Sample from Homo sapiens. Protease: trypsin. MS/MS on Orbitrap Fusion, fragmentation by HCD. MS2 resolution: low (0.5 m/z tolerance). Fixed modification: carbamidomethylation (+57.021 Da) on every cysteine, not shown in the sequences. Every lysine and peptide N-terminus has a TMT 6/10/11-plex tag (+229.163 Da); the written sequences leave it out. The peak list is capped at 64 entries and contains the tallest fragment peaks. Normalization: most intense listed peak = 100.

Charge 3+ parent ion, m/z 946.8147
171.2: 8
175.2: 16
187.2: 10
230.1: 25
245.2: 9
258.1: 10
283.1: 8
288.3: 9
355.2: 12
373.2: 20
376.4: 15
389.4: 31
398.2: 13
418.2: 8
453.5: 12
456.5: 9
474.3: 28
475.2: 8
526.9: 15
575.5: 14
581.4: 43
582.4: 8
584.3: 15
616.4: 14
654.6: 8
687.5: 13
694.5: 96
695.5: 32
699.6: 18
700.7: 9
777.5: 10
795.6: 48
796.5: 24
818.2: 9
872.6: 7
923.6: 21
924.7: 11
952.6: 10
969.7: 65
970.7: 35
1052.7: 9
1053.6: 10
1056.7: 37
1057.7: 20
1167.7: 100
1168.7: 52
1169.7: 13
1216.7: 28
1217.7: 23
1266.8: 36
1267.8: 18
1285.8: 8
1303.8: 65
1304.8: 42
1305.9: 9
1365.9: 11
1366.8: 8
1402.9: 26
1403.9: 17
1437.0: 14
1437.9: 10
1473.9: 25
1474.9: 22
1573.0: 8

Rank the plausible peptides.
{"GMYLTQEDVVAVSCSPNAANTILR": 0.99}

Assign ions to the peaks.
  175.2 y1+ +R
  288.3 y2+ +L
  616.4 y5+ +NTI
  687.5 y6+ +A
  872.6 y8+ +NA
  969.7 y9+ +P
  1056.7 y10+ +S
  1216.7 y11+ +C
  1303.8 y12+ +S
  1402.9 y13+ +V
  1473.9 y14+ +A
  1573.0 y15+ +V
  418.2 b2+ +GM
  581.4 b3+ +Y
  694.5 b4+ +L
  795.6 b5+ +T
  923.6 b6+ +Q
  1052.7 b7+ +E
  526.9 b7++
  1167.7 b8+ +D
  1266.8 b9+ +V
  1365.9 b10+ +V
  1437.0 b11+ +A
  952.6 y9-NH3+
  777.5 b5-H2O+
  582.4 b3+ isotope
  695.5 b4+ isotope
  796.5 b5+ isotope
  924.7 b6+ isotope
  970.7 y9+ isotope
  1057.7 y10+ isotope
  1168.7 b8+ isotope
  1217.7 y11+ isotope
  1267.8 b9+ isotope
  1304.8 y12+ isotope
  1366.8 b10+ isotope
  1403.9 y13+ isotope
  1437.9 b11+ isotope
  1474.9 y14+ isotope

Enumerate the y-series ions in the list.
y1, y2, y5, y6, y8, y9, y10, y11, y12, y13, y14 and y15.